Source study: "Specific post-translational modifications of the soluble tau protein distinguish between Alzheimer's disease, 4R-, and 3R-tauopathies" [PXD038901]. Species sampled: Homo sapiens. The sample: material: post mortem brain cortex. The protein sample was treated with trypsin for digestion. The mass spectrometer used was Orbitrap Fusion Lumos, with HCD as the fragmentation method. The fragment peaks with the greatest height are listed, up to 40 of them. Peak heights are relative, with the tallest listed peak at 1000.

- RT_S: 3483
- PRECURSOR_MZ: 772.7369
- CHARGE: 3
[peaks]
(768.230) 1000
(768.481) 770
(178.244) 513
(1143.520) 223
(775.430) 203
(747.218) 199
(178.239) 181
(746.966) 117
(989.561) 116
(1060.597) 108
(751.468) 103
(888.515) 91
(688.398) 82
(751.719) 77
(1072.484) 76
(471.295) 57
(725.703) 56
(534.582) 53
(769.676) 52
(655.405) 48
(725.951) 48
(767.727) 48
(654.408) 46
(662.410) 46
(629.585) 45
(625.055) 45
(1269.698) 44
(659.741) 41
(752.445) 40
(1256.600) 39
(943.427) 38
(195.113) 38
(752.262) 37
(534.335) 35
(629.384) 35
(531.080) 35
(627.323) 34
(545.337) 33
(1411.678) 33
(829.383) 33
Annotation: 688.398 = y6; 775.430 = y7 +S; 888.515 = y8 +I; 989.561 = y9 +T; 1060.597 = y10 +A; 627.323 = b5; 829.383 = b7 +SD; 1072.484 = b9 +WG; 1143.520 = b10 +A; 1256.600 = b11 +L
Candidate sequences:
1. (carb)-FVTHVSDWGALATISTLEAVR (prob. 0.35)
2. none of these (prob. 0.65)
Observed mass: 2315.189 Da